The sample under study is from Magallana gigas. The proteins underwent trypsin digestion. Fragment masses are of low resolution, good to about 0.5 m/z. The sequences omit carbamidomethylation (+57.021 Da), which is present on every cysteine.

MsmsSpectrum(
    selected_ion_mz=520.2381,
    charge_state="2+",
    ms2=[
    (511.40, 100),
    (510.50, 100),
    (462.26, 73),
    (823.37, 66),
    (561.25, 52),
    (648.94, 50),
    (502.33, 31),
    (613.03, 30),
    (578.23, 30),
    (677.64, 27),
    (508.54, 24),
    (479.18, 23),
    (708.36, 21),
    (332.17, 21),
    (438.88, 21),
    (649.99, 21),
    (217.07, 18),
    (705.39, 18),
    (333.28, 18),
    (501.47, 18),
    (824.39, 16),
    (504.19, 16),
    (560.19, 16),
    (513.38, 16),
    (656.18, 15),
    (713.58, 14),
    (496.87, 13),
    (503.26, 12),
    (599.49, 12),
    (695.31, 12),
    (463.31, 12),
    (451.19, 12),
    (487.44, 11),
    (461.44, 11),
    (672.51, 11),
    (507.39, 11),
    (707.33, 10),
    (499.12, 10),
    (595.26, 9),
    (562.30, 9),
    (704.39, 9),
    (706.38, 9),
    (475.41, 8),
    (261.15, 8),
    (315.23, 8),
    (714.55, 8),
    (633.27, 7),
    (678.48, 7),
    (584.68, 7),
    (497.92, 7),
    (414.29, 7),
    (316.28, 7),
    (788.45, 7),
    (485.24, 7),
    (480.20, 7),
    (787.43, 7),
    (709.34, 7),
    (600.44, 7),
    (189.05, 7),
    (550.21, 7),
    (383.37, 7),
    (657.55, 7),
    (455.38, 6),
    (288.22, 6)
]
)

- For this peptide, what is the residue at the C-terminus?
  It is arginine (R).

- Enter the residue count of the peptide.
  Number of residues: 9.

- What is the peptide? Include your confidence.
  SEDFVETGR
Posterior probability: 0.99
Other candidates: none close

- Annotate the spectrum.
  189.05 a2+, 217.07 b2+, 332.17 b3+, 451.19 a4+, 462.26 y4+, 463.31 y4+ 13C, 479.18 b4+, 480.20 b4+ 13C, 511.40 parent-H2O++, 550.21 a5+, 560.19 b5-H2O+, 561.25 y5+, 562.30 y5+ 13C, 578.23 b5+, 707.33 b6+, 708.36 y6+, 709.34 y6+ 13C, 823.37 y7+, 824.39 y7+ 13C

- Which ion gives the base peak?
  Identity of m/z 511.40: parent-H2O++ - the whole peptide after loss of water.

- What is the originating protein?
  Flavin-containing monooxygenase (A0A8W8LWI9), residues 116 to 124 (shared; other genes: 3).